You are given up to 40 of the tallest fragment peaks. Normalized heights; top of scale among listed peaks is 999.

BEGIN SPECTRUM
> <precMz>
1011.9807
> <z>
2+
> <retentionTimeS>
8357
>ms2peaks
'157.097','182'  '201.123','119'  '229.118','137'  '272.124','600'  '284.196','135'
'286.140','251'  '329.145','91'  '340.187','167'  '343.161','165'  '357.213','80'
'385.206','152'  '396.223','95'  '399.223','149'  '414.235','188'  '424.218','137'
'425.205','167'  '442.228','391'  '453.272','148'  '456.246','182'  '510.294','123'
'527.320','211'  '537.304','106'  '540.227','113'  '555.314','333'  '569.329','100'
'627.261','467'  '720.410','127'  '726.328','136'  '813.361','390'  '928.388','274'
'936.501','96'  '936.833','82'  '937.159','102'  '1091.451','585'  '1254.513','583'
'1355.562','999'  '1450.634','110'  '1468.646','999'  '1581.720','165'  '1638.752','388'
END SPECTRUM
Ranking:
* GVDLGILTYYDSVSDYDK - firm, 99%
PTMs: none; Calculated mass: 2021.9470 Da; Error: -0.1 ppm; Share of listed intensity explained: 85%; Backbone bonds with an ion: 14 of 17; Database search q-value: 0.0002; Protein: 5-methyltetrahydropteroyltriglutamate--homocysteine methyltransferase (metE, O67606); Protein positions: 239-256; Taxon: Aquifex aeolicus; Observed mass: 2021.947 Da; Specificity: one end was not made by the enzyme; Residues whose order the peaks leave open: G1-V2, Y16-K18
Assignments: 1355.562 y11+ | 1468.646 y12+ | 272.124 b3+ | 1091.451 y9+ | 1254.513 y10+ | 627.261 y5+ | 442.228 b5+ | 813.361 y7+ | 1638.752 y14+ | 555.314 b6+ | 928.388 y8+ | 286.140 internal-DLG | 527.320 a6+ | 414.235 a5+ | 157.097 b2+ | 425.205 y3+ | 1581.720 y13+ | 385.206 b4+ | 399.223 internal-DLGI | 424.218 b5-H2O+ | 229.118 internal-DL | 726.328 y6+ | 284.196 internal-LGI | 201.123 internal-DL-CO | 540.227 y4+ | 1450.634 y12-H2O+ | 537.304 b6-H2O+ | 357.213 a4+

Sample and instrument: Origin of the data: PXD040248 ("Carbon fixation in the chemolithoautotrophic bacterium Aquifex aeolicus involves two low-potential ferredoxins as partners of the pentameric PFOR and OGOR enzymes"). The sample originates from Aquifex aeolicus. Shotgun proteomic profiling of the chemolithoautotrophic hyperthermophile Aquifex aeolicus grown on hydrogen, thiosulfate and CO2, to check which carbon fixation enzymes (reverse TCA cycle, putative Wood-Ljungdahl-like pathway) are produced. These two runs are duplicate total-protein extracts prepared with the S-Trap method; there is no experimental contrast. Experimental condition: strain: VF5; material: cells; medium: SME mineral medium with thiosulfate under H2/CO2; time: late exponential phase; extract: total protein extract (5% SDS), S-Trap digestion. Peptides were generated by digestion with trypsin. Tandem mass spectra were obtained on Q Exactive by means of HCD fragmentation.